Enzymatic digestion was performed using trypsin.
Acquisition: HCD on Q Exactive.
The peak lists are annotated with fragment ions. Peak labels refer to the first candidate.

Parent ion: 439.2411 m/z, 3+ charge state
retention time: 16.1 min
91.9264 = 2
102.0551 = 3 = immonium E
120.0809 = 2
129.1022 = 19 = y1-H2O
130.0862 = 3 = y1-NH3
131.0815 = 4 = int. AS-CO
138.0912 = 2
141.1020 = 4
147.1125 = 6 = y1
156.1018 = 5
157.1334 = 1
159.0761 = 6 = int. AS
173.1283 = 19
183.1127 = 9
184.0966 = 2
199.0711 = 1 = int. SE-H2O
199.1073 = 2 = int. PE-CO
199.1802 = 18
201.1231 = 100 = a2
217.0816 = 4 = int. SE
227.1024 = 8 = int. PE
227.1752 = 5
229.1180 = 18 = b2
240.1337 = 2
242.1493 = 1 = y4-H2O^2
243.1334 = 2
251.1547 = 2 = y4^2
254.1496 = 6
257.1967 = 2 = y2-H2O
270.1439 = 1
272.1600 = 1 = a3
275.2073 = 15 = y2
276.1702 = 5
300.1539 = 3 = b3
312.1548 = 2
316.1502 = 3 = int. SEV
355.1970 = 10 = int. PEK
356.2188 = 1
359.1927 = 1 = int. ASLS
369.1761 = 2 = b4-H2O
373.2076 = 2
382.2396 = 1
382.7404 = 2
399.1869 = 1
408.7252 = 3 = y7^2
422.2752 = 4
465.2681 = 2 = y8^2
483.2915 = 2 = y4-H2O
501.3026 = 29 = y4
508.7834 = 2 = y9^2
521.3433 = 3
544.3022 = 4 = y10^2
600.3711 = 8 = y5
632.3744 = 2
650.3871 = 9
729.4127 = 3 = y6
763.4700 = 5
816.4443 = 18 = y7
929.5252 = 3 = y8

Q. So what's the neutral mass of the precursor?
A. From (m/z − 1.00728) × 3 we get 1314.701 Da.

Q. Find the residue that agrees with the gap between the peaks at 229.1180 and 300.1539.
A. For a gap of 71.0359, the match is alanine (A), with residue mass 71.0371.

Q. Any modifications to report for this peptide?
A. Nope.

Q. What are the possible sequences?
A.
- DLASLSEVPEKK, probability 0.99

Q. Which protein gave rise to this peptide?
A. Isocitrate dehydrogenase [NADP] (Cthe_0285, A3DC45, Acetivibrio thermocellus), residues 372 to 383.

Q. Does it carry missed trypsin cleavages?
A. 1 (after K11).

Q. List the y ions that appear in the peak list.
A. y1, y2, y4, y5, y6, y7, y8, y9 and y10.